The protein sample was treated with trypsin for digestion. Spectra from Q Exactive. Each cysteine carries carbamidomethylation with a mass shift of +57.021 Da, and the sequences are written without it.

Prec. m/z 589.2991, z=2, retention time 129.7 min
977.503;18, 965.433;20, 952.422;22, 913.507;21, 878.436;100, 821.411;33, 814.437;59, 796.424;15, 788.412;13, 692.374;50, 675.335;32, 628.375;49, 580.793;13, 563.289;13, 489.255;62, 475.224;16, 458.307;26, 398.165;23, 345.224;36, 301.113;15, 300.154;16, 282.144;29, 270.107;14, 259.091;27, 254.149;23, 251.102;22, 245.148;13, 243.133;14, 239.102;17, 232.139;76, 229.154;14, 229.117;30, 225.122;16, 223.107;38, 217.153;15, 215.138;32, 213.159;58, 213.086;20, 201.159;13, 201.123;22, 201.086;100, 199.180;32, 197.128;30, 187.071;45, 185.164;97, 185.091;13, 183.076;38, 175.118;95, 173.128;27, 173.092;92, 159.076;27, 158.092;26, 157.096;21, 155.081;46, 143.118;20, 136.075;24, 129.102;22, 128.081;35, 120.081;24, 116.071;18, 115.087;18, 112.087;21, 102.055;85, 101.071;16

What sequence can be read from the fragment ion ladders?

The precursor appears at m/z 589.2991 with charge 2+; its neutral mass is 1176.584 Da.

The y ladder begins at 19.018 (water plus a proton) and is read from the C-terminus:
y1 175.118: +156.100 = R
y2 232.139: +57.021 = G
y3 345.224: +113.085 = L/I
y4 458.307: +113.083 = L/I
y6 692.374: +234.067 = a gap that may be M(+15.99) + S (this step gives no order)
y7 821.411: +129.037 = E
y8 878.436: +57.025 = G
y9 977.503: +99.067 = V
Subtract the last y ion from the whole peptide (MH+): 200.09 = a gap that may be A + E (this step gives no order)

b ladder, read from the N-terminal end, beginning with a proton (1.007):
b2 201.086: +200.079 = a gap that may be A + E (this step gives no order)
b3 300.154: +99.068 = V

So far the sequence reads (200.079 Da)VGE(234.067 Da)LLGR, with masses in place of the unread parts. Mass does not tell L from I, so L stands for either.

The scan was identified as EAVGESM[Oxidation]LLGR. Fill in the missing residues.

EA accounts for the 200.079 gap (calc. 200.080).
SM[Oxidation] accounts for the 234.067 gap (calc. 234.067).
Calculated mass 1176.581 Da; observed 1176.584 Da.

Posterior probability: 99%
Fragment annotation: 175.118 y1, 232.139 y2, 345.224 y3, 458.307 y4, 692.374 y6, 821.411 y7, 878.436 y8, 977.503 y9, 489.255 y9 2+, 201.086 b2, 300.154 b3, 158.092 y1-NH3, 628.375 y6-CH4SO, 814.437 y8-CH4SO, 913.507 y9-CH4SO, 183.076 b2-H2O, 282.144 b3-H2O, 102.055 a1, 173.092 a2, 129.102 int VG-CO, 157.096 int VG, 159.076 int GE-CO, 187.071 int GE, 112.087 imm(R-NH3)